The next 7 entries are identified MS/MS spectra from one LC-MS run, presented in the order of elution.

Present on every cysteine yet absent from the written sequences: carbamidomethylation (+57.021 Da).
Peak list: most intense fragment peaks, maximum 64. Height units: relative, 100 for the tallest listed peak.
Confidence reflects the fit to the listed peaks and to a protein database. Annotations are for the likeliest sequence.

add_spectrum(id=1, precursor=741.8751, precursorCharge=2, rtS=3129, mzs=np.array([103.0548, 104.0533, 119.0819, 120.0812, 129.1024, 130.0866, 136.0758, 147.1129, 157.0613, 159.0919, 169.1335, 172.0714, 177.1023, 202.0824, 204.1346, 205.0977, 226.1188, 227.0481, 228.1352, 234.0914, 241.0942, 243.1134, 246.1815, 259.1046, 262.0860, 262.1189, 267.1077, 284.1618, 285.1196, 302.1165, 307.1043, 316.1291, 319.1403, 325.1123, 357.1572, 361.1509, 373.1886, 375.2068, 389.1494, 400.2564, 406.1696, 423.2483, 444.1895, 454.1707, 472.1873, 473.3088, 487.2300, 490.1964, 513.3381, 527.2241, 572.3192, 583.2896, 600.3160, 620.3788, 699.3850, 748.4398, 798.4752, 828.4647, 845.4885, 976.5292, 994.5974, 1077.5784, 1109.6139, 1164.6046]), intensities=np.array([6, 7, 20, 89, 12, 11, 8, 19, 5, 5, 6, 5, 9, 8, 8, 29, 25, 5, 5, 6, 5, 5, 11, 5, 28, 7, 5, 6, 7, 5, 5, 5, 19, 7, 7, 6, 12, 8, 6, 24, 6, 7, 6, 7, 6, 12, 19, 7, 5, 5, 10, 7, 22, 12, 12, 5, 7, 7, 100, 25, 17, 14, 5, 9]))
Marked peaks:
- 147.1129: y1 +K
- 246.1815: y2 +V
- 473.3088: y4 +NL
- 620.3788: y5 +F
- 748.4398: y6 +Q
- 845.4885: y7 +P
- 423.2483: y7++
- 976.5292: y8 +M
- 1077.5784: y9 +T
- 1164.6046: y10 +S
- 205.0977: b2 +FG
- 319.1403: b3 +N
- 406.1696: b4 +S
- 129.1024: y1-H2O
- 130.0866: y1-NH3
- 828.4647: y7-NH3
- 302.1165: b3-NH3
- 389.1494: b4-NH3
- 490.1964: b5-NH3
- 177.1023: a2
- 172.0714: int. GN
- 202.0824: int. NS
- 226.1188: int. PQ
- 228.1352: int. NL
- 241.0942: int. GNS-H2O
- 259.1046: int. GNS
- 262.1189: int. FN
- 357.1572: int. MPQ
- 373.1886: int. PQF
- 487.2300: int. PQFN
- 600.3160: int. PQFNL
- 699.3850: int. PQFNLV
- 104.0533: imm(M)
- 120.0812: imm(F)
Candidate sequences:
1. FGNSTMPQFNLVK - 99%
Calculated monoisotopic mass: 1481.7337 Da | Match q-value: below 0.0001 | Measured neutral mass: 1481.736 Da
Likely co-fragmented peptide: TCLDPVGEVLPVGK/2 at m/z 742.40, with y2 204.1346, b2 262.0860, y4 400.2564, y5 513.3381, y8 798.4752, y10 994.5974

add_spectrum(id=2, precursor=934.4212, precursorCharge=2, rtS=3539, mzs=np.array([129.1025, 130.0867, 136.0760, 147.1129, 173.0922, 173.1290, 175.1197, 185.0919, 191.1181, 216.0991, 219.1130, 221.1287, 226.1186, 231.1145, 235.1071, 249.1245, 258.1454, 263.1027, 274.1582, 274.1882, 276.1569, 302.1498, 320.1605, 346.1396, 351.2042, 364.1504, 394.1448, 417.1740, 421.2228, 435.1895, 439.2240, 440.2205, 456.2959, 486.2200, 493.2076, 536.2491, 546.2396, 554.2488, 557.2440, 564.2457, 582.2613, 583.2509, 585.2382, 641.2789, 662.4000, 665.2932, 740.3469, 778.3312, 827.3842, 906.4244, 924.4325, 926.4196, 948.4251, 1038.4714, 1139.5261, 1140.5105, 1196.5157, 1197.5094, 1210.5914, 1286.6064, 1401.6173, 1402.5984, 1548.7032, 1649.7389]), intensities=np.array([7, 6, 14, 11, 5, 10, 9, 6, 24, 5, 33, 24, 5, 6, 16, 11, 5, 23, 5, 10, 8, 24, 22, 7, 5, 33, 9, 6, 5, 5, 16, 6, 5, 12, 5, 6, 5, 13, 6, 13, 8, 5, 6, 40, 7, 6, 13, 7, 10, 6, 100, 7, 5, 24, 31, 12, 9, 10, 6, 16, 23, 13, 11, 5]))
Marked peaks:
- 147.1129: y1 +K
- 276.1569: y2 +E
- 439.2240: y3 +Y
- 554.2488: y4 +D
- 641.2789: y5 +S
- 740.3469: y6 +V
- 827.3842: y7 +S
- 924.4325: y8 +P
- 1038.4714: y9 +N
- 1139.5261: y10 +T
- 1286.6064: y11 +F
- 1401.6173: y12 +D
- 1548.7032: y13 +F
- 1649.7389: y14 +T
- 219.1130: b2 +FA
- 320.1605: b3 +T
- 582.2613: b5 +FD
- 129.1025: y1-H2O
- 130.0867: y1-NH3
- 258.1454: y2-H2O
- 906.4244: y8-H2O
- 302.1498: b3-H2O
- 564.2457: b5-H2O
- 926.4196: b8-H2O
- 191.1181: a2
- 173.0922: int. AT
- 185.0919: int. PS
- 216.0991: int. TN
- 221.1287: int. TF-CO
- 231.1145: int. TF-H2O
- 235.1071: int. FD-CO
- 249.1245: int. TF
- 263.1027: int. FD
- 346.1396: int. TFD-H2O
- 364.1504: int. TFD
- 435.1895: int. ATFD
- 486.2200: int. PSVSD
- 136.0760: imm(Y)
Candidate sequences:
1. FATFDFTNPSVSDYEK - 99%
Calculated monoisotopic mass: 1866.8312 Da | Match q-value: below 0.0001 | Measured neutral mass: 1866.828 Da

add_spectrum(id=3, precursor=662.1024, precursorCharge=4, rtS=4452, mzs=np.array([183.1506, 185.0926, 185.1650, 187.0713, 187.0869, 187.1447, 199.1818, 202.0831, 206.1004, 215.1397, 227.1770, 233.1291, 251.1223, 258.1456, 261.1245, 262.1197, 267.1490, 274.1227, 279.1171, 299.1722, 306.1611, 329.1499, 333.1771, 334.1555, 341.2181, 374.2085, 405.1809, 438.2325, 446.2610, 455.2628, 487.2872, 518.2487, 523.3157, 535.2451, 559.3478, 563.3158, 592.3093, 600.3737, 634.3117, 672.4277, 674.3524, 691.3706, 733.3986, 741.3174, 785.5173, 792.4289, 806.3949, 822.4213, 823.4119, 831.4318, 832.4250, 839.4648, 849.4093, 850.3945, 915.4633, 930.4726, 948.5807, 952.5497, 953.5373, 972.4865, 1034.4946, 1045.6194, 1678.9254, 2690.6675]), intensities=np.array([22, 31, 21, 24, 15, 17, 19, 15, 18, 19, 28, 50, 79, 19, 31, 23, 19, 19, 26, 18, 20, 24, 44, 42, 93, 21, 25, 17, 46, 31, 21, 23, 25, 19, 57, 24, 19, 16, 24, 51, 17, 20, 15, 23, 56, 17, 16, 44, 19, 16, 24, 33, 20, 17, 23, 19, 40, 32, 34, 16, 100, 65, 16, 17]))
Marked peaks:
- 333.1771: y3 +GEK
- 446.2610: y4 +I
- 559.3478: y5 +L
- 672.4277: y6 +L
- 785.5173: y7 +L
- 948.5807: y8 +Y
- 1045.6194: y9 +P
- 523.3157: y9++
- 279.1171: b2 +MF
- 849.4093: b16++
- 258.1456: y2-H2O
- 251.1223: a2
- 374.2085: int. PYL
- 600.3737: int. PYLLL
Candidate sequences:
1. MFNSSPIAHVENATTPYLLLIGEK - 90%
Calculated monoisotopic mass: 2644.3571 Da | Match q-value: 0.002 | Measured neutral mass: 2644.380 Da

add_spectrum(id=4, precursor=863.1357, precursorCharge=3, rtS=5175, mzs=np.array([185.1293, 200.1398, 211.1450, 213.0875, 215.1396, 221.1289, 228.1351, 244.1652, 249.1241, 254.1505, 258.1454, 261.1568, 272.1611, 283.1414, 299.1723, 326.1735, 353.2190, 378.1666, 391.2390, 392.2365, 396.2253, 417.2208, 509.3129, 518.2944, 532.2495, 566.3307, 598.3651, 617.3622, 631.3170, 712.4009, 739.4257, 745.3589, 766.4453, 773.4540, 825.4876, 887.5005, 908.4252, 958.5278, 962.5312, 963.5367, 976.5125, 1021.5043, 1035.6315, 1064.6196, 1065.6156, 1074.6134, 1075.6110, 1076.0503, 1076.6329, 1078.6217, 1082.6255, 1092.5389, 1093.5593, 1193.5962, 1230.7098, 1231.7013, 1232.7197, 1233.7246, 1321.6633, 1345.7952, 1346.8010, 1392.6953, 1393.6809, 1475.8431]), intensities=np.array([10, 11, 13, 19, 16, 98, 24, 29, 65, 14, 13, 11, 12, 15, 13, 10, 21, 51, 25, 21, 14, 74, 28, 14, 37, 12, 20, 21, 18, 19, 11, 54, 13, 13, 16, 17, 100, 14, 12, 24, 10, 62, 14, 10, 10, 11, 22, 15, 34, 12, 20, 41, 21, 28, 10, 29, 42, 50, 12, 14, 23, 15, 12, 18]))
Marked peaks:
- 417.2208: y4
- 532.2495: y5 +D
- 631.3170: y6 +V
- 745.3589: y7 +N
- 908.4252: y8 +Y
- 1021.5043: y9 +L
- 1092.5389: y10 +A
- 1193.5962: y11 +T
- 1321.6633: y12 +Q
- 1392.6953: y13 +A
- 272.1611: b3 +LGT
- 1082.6255: b13
- 254.1505: b3-H2O
- 353.2190: b4-H2O
- 509.3129: b6-H2O
- 566.3307: b7-H2O
- 766.4453: b9-H2O
- 1064.6196: b13-H2O
- 244.1652: a3
- 228.1351: int. GGI
- 258.1454: int. GTV
- 299.1723: int. IAGG
- 1065.6156: b13-H2O isotope
Candidate sequences:
1. LGTVGVGLSIAGGIAQTALYNVDGGQR - 90%
Calculated monoisotopic mass: 2586.3766 Da | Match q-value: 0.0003 | Measured neutral mass: 2586.385 Da

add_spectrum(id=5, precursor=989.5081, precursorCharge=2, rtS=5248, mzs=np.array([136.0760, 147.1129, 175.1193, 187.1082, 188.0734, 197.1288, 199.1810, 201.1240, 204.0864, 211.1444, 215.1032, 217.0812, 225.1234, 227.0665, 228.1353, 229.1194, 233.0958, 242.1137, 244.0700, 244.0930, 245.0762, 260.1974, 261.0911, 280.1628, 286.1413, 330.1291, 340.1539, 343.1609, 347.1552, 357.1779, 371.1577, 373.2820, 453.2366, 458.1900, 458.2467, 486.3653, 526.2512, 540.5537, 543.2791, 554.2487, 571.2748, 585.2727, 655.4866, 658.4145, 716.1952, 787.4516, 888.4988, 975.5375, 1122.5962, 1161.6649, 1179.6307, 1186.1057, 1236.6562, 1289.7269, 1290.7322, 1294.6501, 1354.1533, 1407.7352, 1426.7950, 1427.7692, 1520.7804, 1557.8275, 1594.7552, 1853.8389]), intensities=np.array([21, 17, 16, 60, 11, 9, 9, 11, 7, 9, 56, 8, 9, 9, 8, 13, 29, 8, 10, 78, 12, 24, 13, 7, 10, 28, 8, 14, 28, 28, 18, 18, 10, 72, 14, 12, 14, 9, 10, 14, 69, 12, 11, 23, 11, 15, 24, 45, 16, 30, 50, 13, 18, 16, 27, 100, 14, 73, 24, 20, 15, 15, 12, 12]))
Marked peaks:
- 147.1129: y1 +K
- 260.1974: y2 +L
- 373.2820: y3 +L
- 486.3653: y4 +L
- 658.4145: y6 +GD
- 787.4516: y7 +E
- 888.4988: y8 +T
- 975.5375: y9 +S
- 1122.5962: y10 +F
- 1179.6307: y11 +G
- 1294.6501: y12 +D
- 1407.7352: y13 +I
- 215.1032: b2 +DV
- 330.1291: b3 +D
- 458.1900: b4 +Q
- 571.2748: b5 +L
- 554.2487: b5-NH3
- 187.1082: a2
- 543.2791: a5
- 201.1240: int. ID-CO
- 229.1194: int. ID
- 244.0930: int. DQ
- 286.1413: int. IDG
- 343.1609: int. VDQ
- 357.1779: int. DQL
Candidate sequences:
1. DVDQLIDGFSTEGDLLLK - 99%
Calculated monoisotopic mass: 1976.9943 Da | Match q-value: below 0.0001 | Measured neutral mass: 1977.002 Da

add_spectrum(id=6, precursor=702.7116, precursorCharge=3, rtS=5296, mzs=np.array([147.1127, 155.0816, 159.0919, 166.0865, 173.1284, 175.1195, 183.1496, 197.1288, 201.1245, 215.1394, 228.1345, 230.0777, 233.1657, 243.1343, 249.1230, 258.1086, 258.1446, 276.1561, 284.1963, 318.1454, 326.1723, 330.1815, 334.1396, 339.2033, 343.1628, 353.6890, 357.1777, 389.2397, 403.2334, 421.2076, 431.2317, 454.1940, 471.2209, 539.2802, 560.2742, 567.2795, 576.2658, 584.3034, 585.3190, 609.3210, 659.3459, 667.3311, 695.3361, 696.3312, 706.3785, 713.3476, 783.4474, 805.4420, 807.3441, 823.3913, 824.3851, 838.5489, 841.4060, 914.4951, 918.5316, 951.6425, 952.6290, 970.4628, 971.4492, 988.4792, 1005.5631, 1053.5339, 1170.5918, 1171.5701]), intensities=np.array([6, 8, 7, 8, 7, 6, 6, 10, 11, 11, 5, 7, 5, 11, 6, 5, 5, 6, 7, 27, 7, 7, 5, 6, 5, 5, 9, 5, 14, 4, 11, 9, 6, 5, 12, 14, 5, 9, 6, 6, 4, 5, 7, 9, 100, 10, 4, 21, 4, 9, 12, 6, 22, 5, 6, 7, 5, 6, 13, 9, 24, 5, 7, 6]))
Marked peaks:
- 147.1127: y1 +K
- 276.1561: y2 +E
- 389.2397: y3 +I
- 609.3210: y5 +GY
- 706.3785: y6 +P
- 353.6890: y6++
- 805.4420: y7 +V
- 918.5316: y8 +L
- 1005.5631: y9 +S
- 357.1777: b3 +QLD
- 471.2209: b4 +N
- 584.3034: b5 +L
- 713.3476: b6 +E
- 841.4060: b7 +Q
- 988.4792: b8 +F
- 258.1446: y2-H2O
- 454.1940: b4-NH3
- 567.2795: b5-NH3
- 695.3361: b6-H2O
- 823.3913: b7-H2O
- 824.3851: b7-NH3
- 970.4628: b8-H2O
- 971.4492: b8-NH3
- 1171.5701: b10-NH3
- 155.0816: int. PG
- 173.1284: int. IS-CO
- 197.1288: int. VP
- 201.1245: int. IS
- 215.1394: int. LE-CO
- 228.1345: int. NL
- 230.0777: int. DN
- 243.1343: int. LE
- 258.1086: int. EQ
- 318.1454: int. PGY
- 343.1628: int. LDN
- 431.2317: int. PGYI
- 560.2742: int. PGYIE
Candidate sequences:
1. QLDNLEQFISLVPGYIEK - 99%
Calculated monoisotopic mass: 2105.1045 Da | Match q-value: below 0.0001 | Measured neutral mass: 2105.113 Da

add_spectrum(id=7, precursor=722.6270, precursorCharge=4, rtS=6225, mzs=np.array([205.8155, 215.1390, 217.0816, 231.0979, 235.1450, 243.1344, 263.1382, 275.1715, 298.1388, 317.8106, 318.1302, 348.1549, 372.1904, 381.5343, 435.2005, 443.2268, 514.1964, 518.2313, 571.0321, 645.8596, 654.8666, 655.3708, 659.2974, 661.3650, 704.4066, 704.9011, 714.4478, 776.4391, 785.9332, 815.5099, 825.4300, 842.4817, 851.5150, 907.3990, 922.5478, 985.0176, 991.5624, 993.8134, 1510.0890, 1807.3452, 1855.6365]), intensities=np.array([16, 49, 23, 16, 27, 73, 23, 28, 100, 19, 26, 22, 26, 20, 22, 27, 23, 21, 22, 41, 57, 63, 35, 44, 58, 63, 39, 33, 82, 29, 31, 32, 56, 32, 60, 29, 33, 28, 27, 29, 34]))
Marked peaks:
- 275.1715: y2 +QK
- 714.4478: y7
- 851.5150: y8 +H
- 922.5478: y9 +A
- 654.8666: y13++
- 704.4066: y14++ +V
- 785.9332: y15++ +Y
- 842.4817: y16++ +I
- 243.1344: b2 +EL
- 907.3990: b8
- 645.8596: y13-H2O++
- 372.1904: b3-H2O
- 443.2268: b4-H2O
- 659.2974: b6-H2O
- 215.1390: a2
- 217.0816: int. ES
- 231.0979: int. ET
- 235.1450: int. YV-CO
- 263.1382: int. YV
- 298.1388: int. PAE
- 318.1302: int. SET
- 348.1549: int. FAE
- 655.3708: y13++ isotope
Candidate sequences:
1. ELFAESETPAEIYVESAVAHALAALQK - 90%
Calculated monoisotopic mass: 2886.4651 Da | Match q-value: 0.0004 | Measured neutral mass: 2886.479 Da

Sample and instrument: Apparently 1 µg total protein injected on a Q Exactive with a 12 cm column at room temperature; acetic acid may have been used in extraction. Protein cleavage by trypsin. Precursor fragmentation: HCD.